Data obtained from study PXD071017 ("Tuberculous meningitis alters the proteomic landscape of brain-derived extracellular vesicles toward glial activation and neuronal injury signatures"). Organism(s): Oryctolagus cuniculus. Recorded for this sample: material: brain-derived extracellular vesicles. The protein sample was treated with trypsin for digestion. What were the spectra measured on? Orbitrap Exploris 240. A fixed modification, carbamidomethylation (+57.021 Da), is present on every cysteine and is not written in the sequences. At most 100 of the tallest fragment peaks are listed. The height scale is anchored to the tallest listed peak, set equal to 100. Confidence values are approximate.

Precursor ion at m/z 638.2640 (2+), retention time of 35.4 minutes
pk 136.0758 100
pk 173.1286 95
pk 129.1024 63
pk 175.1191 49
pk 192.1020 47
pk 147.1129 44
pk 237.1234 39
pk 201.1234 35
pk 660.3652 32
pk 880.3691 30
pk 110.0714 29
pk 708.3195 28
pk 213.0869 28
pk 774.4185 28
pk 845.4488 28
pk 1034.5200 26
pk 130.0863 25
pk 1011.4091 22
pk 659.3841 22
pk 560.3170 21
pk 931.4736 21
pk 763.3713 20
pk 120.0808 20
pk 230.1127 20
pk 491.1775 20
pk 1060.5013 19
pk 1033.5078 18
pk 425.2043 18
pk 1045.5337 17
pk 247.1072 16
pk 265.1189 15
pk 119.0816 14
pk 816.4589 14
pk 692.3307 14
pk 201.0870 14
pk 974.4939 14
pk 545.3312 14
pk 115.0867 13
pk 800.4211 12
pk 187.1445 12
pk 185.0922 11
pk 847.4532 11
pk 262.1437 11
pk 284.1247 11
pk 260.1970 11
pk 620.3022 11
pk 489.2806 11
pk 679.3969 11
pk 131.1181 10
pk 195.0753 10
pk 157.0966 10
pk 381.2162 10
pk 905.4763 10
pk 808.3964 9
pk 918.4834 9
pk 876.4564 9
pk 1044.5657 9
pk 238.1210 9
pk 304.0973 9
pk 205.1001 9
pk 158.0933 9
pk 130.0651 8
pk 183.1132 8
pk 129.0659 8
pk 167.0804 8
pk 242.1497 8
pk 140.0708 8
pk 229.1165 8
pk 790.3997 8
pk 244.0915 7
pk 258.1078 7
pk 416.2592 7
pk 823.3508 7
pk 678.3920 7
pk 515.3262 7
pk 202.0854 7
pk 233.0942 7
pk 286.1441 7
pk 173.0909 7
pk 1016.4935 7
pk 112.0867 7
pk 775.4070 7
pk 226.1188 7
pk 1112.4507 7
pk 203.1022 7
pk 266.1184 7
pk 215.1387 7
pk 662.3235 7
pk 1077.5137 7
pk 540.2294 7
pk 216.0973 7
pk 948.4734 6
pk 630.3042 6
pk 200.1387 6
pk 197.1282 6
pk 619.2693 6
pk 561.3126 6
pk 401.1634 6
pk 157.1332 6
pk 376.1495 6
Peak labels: 147.1129 [y1], 262.1437 [y2], 425.2043 [y3], 540.2294 [y4], 708.3195 [y6], 823.3508 [y7], 880.3691 [y8], 1011.4091 [y9], 1112.4507 [y10], 265.1189 [b2], 129.1024 [y1-H2O], 130.0863 [y1-NH3], 619.2693 [y5-H2O], 247.1072 [b2-H2O], 237.1234 [a2], 244.0915 [internal GDA], 284.1247 [internal DAP], 304.0973 [internal MGD], 376.1495 [internal PDY], 491.1775 [internal PDYD], 136.0758 [imm Y]
Best match: YTMGDAPDYDK (confidence 0.99)
Mods: none
Molecular formula: C55H78N12O21S
Error: +0.7 ppm
Matched intensity: 31%
Bonds covered: 9 of 10
Protein: Glutathione S-transferase (GSTM3, A0A5F9D4U8)
Observed mass: 1274.513 Da
Order not shown by the fragments: A6-P7
Probably mixed in: ETAEADVASLNR (2+, m/z 638.31): 175.1191 [y1], 489.2806 [y4], 560.3170 [y5], 659.3841 [y6], 845.4488 [y8], 974.4939 [y9], 1045.5337 [y10]